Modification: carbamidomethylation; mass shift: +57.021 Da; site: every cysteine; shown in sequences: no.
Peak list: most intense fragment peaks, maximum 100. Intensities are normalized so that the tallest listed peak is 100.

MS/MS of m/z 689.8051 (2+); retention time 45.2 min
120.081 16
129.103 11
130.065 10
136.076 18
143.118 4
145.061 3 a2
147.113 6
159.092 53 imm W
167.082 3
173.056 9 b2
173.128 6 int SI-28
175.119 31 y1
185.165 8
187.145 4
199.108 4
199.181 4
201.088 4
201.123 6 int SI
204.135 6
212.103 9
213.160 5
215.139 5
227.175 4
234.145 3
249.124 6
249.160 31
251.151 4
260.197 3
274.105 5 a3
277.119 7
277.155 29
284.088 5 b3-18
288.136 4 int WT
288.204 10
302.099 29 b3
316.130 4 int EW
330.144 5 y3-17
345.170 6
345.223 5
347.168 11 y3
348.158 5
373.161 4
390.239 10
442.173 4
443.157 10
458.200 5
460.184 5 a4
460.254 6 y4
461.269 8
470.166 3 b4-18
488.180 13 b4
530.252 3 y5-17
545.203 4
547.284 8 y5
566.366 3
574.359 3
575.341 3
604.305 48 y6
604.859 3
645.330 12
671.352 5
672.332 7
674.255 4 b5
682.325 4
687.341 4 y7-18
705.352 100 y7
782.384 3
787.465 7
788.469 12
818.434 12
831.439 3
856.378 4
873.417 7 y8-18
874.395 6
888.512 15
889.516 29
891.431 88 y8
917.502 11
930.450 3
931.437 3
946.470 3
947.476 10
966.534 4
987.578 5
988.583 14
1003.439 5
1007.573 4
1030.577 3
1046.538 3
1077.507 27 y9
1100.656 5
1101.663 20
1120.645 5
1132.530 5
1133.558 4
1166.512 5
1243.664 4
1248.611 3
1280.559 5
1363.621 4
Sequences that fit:
#1 DGEWWTGSIGDR - confident, 99%
Modified residues: none; Chemical formula: C60H83N17O21; Calculated monoisotopic mass: 1377.5949 Da; Cleavages seen: 9 of 11; Protein match: Intersectin-2 (ITSN2, Q9NZM3); Location: 1014-1025; Observed mass: 1377.596 Da; Residues whose order the peaks leave open: D1-G2, G10-D11

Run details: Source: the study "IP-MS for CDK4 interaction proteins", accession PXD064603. Source species: Homo sapiens. The proteins underwent trypsin digestion. The measurements used Orbitrap Fusion Lumos as the mass spectrometer and HCD for fragmentation.